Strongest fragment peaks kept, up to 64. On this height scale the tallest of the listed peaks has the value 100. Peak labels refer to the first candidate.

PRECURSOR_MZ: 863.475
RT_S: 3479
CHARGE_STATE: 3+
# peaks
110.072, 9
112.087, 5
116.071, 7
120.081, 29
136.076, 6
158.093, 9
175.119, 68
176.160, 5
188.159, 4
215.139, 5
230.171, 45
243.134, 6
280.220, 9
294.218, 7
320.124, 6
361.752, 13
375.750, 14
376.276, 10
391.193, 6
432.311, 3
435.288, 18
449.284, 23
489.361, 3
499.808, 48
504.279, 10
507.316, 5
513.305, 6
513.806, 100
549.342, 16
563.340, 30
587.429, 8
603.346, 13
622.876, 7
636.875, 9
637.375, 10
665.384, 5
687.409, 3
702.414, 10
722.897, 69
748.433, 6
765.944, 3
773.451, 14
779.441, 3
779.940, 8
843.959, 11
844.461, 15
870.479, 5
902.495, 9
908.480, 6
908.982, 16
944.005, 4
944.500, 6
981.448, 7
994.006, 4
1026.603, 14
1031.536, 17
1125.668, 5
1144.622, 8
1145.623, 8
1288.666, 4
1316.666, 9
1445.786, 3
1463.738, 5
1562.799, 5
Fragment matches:
y1 +R: 175.12
y3 +TD: 391.19
y4 +I: 504.28
y5 +V: 603.35
y6 +V: 702.41
y7 +A: 773.45
y8 +E: 902.50
y9 +E: 1031.54
y10 +I: 1144.62
y12 +GD: 1316.67
y13 +F: 1463.74
y14 +V: 1562.80
b1 +[+229.1629]-K[+229.1629]: 587.43
b1(2+): 294.22
b2(2+) +Y: 375.75
b3(2+) +F: 449.28
b4 +E: 1026.60
b4(2+): 513.81
b5 +V: 1125.67
b5(2+): 563.34
b6(2+) +F: 636.88
b7(2+) +G: 665.38
b8(2+) +D: 722.90
b9(2+) +I: 779.44
b10(2+) +E: 843.96
b11(2+) +E: 908.48
b12(2+) +A: 944.01
y1-NH3: 158.09
internal-IT: 215.14
internal-IE: 243.13
internal-FGD: 320.12
imm. R-NH3: 112.09
imm. F: 120.08
imm. Y: 136.08
tag ion: 230.17
b6(2+) 13C: 637.38
b10(2+) 13C: 844.46
b12(2+) 13C: 944.50
y10 13C: 1145.62
Proposed peptides: {"[+229.1629]-K[+229.1629]YFEVFGDIEEAVVITDR": "99%"}
Modified residues: a TMT 6/10/11-plex tag on the N-terminus and a TMT 6/10/11-plex tag on K1
Elemental formula: C114[13C]8H188N24[15N]2O35
Monoisotopic mass: 2587.3940 Da
From protein: RNA-binding protein 24 (Rbm24, D3Z4I3)
Location: 29-46

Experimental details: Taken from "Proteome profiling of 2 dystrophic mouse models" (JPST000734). Organism of origin: Mus musculus. Recorded for this sample: strain: C57BL/6 background; material: tibialis anterior muscle; health: mixed: healthy and Duchenne muscular dystrophy models; time: 80 weeks of age; multiplexed genotypes: wild type, mdx, mdx52 (3 mice each); fraction: IEF fraction 32. Protease: trypsin. The measurements used Q Exactive as the mass spectrometer and HCD for fragmentation.